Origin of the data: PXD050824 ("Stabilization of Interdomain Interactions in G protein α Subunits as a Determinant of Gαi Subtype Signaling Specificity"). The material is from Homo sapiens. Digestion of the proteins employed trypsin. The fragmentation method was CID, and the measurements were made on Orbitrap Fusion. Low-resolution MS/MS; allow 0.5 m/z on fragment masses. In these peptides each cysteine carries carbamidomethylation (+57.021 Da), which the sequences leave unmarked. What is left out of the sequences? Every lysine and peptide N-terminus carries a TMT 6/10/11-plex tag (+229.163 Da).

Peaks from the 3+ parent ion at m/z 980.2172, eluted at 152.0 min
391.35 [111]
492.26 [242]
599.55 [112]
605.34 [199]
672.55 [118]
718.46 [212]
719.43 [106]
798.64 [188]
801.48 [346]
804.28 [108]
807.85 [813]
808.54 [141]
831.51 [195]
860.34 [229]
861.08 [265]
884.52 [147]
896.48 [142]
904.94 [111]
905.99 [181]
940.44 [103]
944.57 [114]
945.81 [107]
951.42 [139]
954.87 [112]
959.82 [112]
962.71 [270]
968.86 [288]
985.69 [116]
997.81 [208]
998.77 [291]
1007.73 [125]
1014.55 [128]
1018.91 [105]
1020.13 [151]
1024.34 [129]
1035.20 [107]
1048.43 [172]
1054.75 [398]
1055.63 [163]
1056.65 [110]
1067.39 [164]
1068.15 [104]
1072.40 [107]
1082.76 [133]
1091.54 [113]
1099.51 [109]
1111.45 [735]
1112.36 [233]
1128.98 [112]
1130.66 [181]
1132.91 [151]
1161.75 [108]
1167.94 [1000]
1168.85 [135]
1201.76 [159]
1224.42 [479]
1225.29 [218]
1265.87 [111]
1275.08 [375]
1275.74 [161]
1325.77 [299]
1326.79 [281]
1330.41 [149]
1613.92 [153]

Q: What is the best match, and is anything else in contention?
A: {"LVMVEPVEAQPTTLADAIILLTESR": "high"}

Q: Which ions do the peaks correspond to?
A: 391.35: y3 | 492.26: y4 | 605.34: y5 | 672.55: b4 | 718.46: y6 | 719.43: y6 iso1 | 798.64: y15-H2O(2+) | 801.48: b5 | 807.85: y15(2+) | 831.51: y7 | 904.94: b15(2+) | 944.57: y8 | 962.71: b16(2+) or y18-H2O(2+) | 1054.75: b18(2+) | 1111.45: b19(2+) | 1130.66: y10 | 1167.94: b20(2+) | 1201.76: y11 | 1224.42: b21(2+) | 1265.87: b22-H2O(2+) | 1275.08: b22(2+) | 1325.77: b10 | 1326.79: b10 iso1 | 1330.41: b23-H2O(2+) | 1613.92: y15

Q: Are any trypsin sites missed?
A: The peptide contains none.

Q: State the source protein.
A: Calpain-15 (CAPN15, O75808), residues 939 to 963.

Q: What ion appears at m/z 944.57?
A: m/z 944.57, ion y8, the last 8 residues (IILLTESR), charge 1+.

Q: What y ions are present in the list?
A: y3, y4, y5, y6, y7, y8, y10, y11 and y15.